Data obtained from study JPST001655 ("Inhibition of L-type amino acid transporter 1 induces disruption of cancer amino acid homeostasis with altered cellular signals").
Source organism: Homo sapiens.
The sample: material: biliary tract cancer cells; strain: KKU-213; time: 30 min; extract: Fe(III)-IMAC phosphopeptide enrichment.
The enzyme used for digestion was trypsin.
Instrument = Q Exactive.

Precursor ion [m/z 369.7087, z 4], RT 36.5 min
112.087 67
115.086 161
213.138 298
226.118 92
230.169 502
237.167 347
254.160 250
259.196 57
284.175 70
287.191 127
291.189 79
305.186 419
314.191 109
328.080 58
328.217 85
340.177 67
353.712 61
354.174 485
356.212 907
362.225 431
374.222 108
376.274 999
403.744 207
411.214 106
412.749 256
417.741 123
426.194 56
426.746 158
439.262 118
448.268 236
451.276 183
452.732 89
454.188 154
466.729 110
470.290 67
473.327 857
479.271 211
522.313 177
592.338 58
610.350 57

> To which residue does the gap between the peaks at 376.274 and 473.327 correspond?
Taking the difference yields 97.053, in agreement with proline (P), residue mass 97.053.

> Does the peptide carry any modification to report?
Yes, it is modified: a TMT 6/10/11-plex tag on the N-terminus, phosphorylation on S2 and a TMT 6/10/11-plex tag on K9.

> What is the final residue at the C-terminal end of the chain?
K, lysine.

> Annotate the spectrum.
y1 +K[+229.1629] at 376.27 | y2 +P at 473.33 | y2²⁺ at 237.17 | b1 +[+229.1629]-G at 287.19 | b2 +S[+79.9663] at 454.19 | b4²⁺ +PR at 354.17 | b6²⁺ +PQ at 466.73 | b2-H3PO4 at 356.21 | b4-H3PO4²⁺ at 305.19 | b5-H3PO4²⁺ at 353.71 | b6-H3PO4²⁺ at 417.74 | a1 at 259.20 | a2 at 426.19 | int. PQ at 226.12 | int. PR at 254.16 | int. PRPQ at 479.27 | imm(R-NH3) at 112.09 | cleaved tag at 230.17

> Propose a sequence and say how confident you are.
* [+229.1629]-GS[+79.9663]PRPQAPK[+229.1629]	99%

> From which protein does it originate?
Nucleolar and coiled-body phosphoprotein 1 (NOLC1, Q14978), residues 537 to 545.